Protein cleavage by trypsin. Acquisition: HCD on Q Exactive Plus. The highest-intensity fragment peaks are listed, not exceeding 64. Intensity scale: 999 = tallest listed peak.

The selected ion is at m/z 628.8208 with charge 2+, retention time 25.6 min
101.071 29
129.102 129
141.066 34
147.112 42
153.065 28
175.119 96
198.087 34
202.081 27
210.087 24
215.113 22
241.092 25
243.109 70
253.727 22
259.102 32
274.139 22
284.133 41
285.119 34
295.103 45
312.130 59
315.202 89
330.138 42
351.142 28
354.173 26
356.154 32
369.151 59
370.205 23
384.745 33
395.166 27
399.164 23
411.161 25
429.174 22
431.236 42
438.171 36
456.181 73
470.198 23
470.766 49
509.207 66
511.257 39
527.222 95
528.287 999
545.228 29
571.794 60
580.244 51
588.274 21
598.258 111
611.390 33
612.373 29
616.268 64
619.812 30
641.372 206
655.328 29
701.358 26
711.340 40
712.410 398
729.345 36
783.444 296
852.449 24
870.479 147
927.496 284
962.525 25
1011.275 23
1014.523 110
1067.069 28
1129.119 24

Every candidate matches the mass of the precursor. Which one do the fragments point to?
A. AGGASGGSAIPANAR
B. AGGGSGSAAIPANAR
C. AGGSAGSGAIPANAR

B. Matched b and y ions stand at 8 for A, 14 for B and 8 for C.

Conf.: secure, 99%
Interpreted peaks: a2 = 101.071 | y1 = 175.119 | int GGS = 202.081 | a4 = 215.113 | b4 = 243.109 | int GGGS = 259.102 | b5-H2O = 312.130 | b5 = 330.138 | int PANA = 354.173 | b6-H2O = 369.151 | y4 = 431.236 | b7-H2O = 456.181 | y5-NH3 = 511.257 | b8-H2O = 527.222 | y5 = 528.287 | b8 = 545.228 | a9 = 588.274 | b9-H2O = 598.258 | b9 = 616.268 | parent-H2O++ = 619.812 | y6 = 641.372 | a10 = 701.358 | b10-H2O = 711.340 | y7 = 712.410 | b10 = 729.345 | y8 = 783.444 | y9 = 870.479 | y10 = 927.496 | y11 = 1014.523